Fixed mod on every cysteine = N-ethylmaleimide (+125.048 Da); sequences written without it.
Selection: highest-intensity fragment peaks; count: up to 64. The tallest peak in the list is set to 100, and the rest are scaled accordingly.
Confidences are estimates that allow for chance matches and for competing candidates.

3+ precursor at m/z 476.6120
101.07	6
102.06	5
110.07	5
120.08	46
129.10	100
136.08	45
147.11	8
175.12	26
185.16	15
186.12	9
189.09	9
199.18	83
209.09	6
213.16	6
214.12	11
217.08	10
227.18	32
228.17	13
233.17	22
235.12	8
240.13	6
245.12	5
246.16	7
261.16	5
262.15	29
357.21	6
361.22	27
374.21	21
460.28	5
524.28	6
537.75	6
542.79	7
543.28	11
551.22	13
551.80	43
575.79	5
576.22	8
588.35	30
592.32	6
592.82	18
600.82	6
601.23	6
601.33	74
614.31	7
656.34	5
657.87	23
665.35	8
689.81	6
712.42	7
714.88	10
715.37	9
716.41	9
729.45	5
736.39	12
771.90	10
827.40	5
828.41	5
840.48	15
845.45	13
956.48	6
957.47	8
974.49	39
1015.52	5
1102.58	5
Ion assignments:
m/z 175.12: y1 +R
m/z 246.16: y2 +A
m/z 374.21: y3 +Q
m/z 588.35: y5 +LT
m/z 716.41: y6 +Q
m/z 845.45: y7 +E
m/z 974.49: y8 +E
m/z 1102.58: y9 +K
m/z 551.80: y9^2+
m/z 601.33: y10^2+ +V
m/z 657.87: y11^2+ +L
m/z 227.18: b2 +LL
m/z 712.42: b6
m/z 840.48: b7 +Q
m/z 828.41: y7-NH3
m/z 956.48: y8-H2O
m/z 957.47: y8-NH3
m/z 542.79: y9-H2O^2+
m/z 543.28: y9-NH3^2+
m/z 592.32: y10-H2O^2+
m/z 592.82: y10-NH3^2+
m/z 199.18: a2
m/z 185.16: LV-CO internal
m/z 213.16: LV internal
m/z 228.17: VK internal
m/z 357.21: VKE internal
m/z 101.07: imm Q
m/z 102.06: imm E
Call: LLVKEEQLTQAR (99%)
Mods: none; Theoretical neutral mass: 1426.8144 Da; Error: -0.1 ppm; Share of listed intensity explained: 53%; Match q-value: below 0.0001; Source protein: Dishevelled associated activator of morphogenesis, isoform D (DAAM, M9MSM5); Protein positions: 775-786; Protein's organism: Drosophila melanogaster; Order not shown by the fragments: L8-T9

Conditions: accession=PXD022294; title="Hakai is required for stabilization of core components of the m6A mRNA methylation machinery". This one is from Drosophila melanogaster. Experimental condition: strain: S2R+; material: cells; genotype: control knockdown (lacZ dsRNA). enzyme=trypsin. Instrument and fragmentation method: Q Exactive Plus, HCD.